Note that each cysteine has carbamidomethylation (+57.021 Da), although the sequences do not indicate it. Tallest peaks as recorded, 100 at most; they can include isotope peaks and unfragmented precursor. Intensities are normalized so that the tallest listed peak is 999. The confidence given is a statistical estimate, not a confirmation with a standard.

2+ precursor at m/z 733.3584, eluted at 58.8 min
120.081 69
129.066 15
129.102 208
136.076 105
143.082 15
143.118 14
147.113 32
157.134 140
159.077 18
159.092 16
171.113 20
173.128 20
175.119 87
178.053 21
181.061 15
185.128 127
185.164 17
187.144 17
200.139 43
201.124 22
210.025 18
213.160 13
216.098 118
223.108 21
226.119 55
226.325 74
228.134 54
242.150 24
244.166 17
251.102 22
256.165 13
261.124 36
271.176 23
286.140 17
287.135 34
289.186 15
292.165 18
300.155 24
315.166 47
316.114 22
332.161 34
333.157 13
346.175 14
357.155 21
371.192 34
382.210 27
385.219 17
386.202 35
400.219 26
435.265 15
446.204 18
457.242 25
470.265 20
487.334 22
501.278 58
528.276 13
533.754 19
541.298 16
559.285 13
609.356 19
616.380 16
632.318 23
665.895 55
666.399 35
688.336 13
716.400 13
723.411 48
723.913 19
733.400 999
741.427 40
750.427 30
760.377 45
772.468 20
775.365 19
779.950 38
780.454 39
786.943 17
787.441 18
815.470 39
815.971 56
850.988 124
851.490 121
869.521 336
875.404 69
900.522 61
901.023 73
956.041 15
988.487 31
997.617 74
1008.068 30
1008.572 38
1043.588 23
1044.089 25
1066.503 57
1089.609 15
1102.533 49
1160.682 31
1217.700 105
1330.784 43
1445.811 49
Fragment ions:
- 175.119: y1 +R
- 501.278: y4 +PQT
- 632.318: y5 +M
- 760.377: y6 +Q
- 875.404: y7 +D
- 988.487: y8 +I
- 1102.533: y9 +N
- 251.102: b2 +YS
- 346.175: b3-H2O
- 688.336: b6-H2O
- 223.108: a2
- 136.076: immonium Y
Leading candidate: YSINIDQMPQTR
Reliability: high
PTMs: none | Molecular formula: C62H100N18O21S | Monoisotopic mass: 1464.7031 Da | Precursor mass error: -0.6 ppm | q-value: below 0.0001
Probably co-isolated: IASQVAALDLGYKPGVEAIRK (3+), giving y1 147.113, b2 185.128, b4 400.219, y4 487.334, y5 616.380, y7 772.468, y8 869.521, y9 997.617, y10 1160.682, y11 1217.700, y12 1330.784, y13 1445.811

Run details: Material from Rattus norvegicus was analysed. Sample details: strain: Brown Norway; material: visual cortex. Proteolytic enzyme: trypsin. For these measurements the instrument was Orbitrap Exploris 480.